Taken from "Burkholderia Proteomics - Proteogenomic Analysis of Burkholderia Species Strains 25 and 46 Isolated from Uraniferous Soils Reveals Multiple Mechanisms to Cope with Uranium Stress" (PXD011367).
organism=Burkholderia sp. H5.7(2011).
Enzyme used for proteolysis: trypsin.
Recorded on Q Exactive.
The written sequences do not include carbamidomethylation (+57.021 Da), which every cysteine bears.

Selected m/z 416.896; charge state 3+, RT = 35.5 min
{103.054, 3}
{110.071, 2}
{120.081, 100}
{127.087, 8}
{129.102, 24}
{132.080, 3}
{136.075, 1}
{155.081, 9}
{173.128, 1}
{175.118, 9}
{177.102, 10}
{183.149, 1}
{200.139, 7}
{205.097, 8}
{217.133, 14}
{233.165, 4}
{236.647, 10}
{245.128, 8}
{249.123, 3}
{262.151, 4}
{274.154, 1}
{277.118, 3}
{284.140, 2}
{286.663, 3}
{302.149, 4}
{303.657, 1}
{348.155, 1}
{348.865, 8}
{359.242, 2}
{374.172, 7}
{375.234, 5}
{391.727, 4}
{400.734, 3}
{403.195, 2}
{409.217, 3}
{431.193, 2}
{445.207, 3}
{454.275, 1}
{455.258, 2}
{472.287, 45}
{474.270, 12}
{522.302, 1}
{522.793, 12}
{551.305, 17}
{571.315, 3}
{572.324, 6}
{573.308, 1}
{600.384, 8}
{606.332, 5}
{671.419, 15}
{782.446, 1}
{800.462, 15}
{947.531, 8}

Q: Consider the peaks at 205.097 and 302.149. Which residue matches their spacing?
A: That is a gap of 97.052, so it matches proline (P) (residue mass 97.053).

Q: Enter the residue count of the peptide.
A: Peptide length = 11 residues.

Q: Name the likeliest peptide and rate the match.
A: FGPFEAKPLSR, probability 99%

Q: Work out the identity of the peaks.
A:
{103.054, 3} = unassigned
{110.071, 2} = unassigned
{120.081, 100} = imm. F
{127.087, 8} = int GP-28
{129.102, 24} = unassigned
{132.080, 3} = unassigned
{136.075, 1} = unassigned
{155.081, 9} = int GP
{173.128, 1} = unassigned
{175.118, 9} = y1
{177.102, 10} = a2
{183.149, 1} = unassigned
{200.139, 7} = int AK
{205.097, 8} = b2
{217.133, 14} = int PF-28
{233.165, 4} = unassigned
{236.647, 10} = y4^2+
{245.128, 8} = int PF
{249.123, 3} = int FE-28
{262.151, 4} = y2
{274.154, 1} = a3
{277.118, 3} = int FE
{284.140, 2} = b3-18
{286.663, 3} = unassigned
{302.149, 4} = b3
{303.657, 1} = unassigned
{348.155, 1} = int FEA
{348.865, 8} = y9^3+
{359.242, 2} = unassigned
{374.172, 7} = int PFE
{375.234, 5} = y3
{391.727, 4} = y7-18^2+
{400.734, 3} = y7^2+
{403.195, 2} = unassigned
{409.217, 3} = unassigned
{431.193, 2} = int GPFE
{445.207, 3} = int PFEA
{454.275, 1} = y4-18
{455.258, 2} = y4-17
{472.287, 45} = y4
{474.270, 12} = y8^2+
{522.302, 1} = unassigned
{522.793, 12} = y9^2+
{551.305, 17} = y10^2+
{571.315, 3} = unassigned
{572.324, 6} = unassigned
{573.308, 1} = unassigned
{600.384, 8} = y5
{606.332, 5} = unassigned
{671.419, 15} = y6
{782.446, 1} = y7-18
{800.462, 15} = y7
{947.531, 8} = y8